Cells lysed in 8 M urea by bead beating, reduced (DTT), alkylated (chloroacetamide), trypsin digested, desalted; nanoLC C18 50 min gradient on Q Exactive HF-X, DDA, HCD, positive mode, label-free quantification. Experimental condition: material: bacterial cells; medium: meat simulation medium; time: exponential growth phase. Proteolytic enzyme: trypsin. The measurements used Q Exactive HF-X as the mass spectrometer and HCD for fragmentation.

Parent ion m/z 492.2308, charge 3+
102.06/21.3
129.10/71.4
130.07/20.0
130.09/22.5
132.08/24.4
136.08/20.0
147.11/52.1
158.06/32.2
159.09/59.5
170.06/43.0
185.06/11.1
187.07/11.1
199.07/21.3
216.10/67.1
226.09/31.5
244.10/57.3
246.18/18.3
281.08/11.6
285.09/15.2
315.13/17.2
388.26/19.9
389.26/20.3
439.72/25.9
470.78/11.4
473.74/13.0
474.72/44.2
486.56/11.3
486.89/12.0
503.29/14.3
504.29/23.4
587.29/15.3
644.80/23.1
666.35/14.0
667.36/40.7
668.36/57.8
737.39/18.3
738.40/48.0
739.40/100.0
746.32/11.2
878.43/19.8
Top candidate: WDAVEKDDHTMK (good)
Monoisotopic mass: 1473.6558 Da
Neutral mass: 1473.671 Da
Order not shown by the fragments: A3-K6, D7-M11
Interpreted peaks:
ion	m/z
immonium W	159.09
y1	147.11
y11^2	644.80
y1-NH3	130.09
y10^2	587.29
parent-NH3^3 isotope	486.89
parent-NH3^3	486.56
y6	746.32